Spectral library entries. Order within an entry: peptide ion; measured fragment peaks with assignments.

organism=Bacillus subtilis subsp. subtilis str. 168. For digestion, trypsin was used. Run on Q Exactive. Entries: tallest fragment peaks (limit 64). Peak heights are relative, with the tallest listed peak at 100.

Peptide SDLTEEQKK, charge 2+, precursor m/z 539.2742
101.0709;6 <imm Q>
116.0709;11
120.0811;19
129.1025;31 <y1-H2O>
130.0862;8 <y1-NH3>
136.0759;100
147.1127;23 <y1>
152.0703;8
157.0609;13
157.1331;17
162.0222;11
175.0710;8 <a2>
175.1189;15
182.3485;4
185.1290;11
187.1442;5
187.1770;4
192.0689;11
193.0968;33
197.1283;8
201.1237;4
203.0672;12 <b2>
203.1022;7
212.1061;4
215.1389;10
216.1333;4
219.1495;5
221.0929;4
224.0414;55
227.1028;10
229.1541;7
231.0967;17
233.1332;4
234.1449;20
240.1331;4
249.1600;15
256.0951;5
276.1667;10
302.1345;4
309.1182;4
316.1487;4 <b3>
329.1937;4
384.1962;4
389.2489;8
400.7113;4
460.2415;23
532.3056;23 <y4>
551.2875;4
582.3064;4
661.3541;32 <y5>
762.3996;75 <y6>
800.4323;9
875.4869;11 <y7>
ID confidence: high

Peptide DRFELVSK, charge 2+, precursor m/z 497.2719
101.0715;8
101.1076;4 <imm K>
102.0552;7 <imm E>
104.0171;6
110.0713;4
120.0120;5
120.0809;20 <imm F>
129.1024;100 <y1-H2O>
130.0667;4
130.0864;75 <y1-NH3>
136.0759;7
137.0269;33
147.1128;86 <y1>
148.0430;9
150.9883;64
157.0970;7
159.0921;8
166.9831;10
168.9990;88
171.1128;8
175.0870;19
175.1066;6
180.1025;7
185.0925;3
187.1084;5 <int. VS>
187.1434;4
198.1236;5
199.0719;4
199.1082;10
201.1239;7
203.1033;4
211.4841;9
212.1037;5
215.1398;3 <y4-NH3++>
216.1346;33 <y2-H2O>
217.1192;7 <y2-NH3>
223.0095;13
224.0408;6
234.1449;94 <y2>
240.0360;90
241.0196;6
255.1090;10 <b2-NH3>
258.0467;24
260.1966;7
272.1355;6 <b2>
283.1289;4
306.1609;7
333.2135;8 <y3>
476.2713;5
520.2551;4 <a4>
531.2209;4 <b4-NH3>
548.2469;49 <b4>
633.3325;11 <a5>
660.3415;25
661.3321;84 <b5>
722.4072;5 <y6>
732.4063;32 <a6>
733.3947;9
760.3978;50 <b6>
817.4178;3
819.4313;10 <a7>
847.4269;15 <b7>
865.4486;6
993.5346;21 <p>
ID confidence: high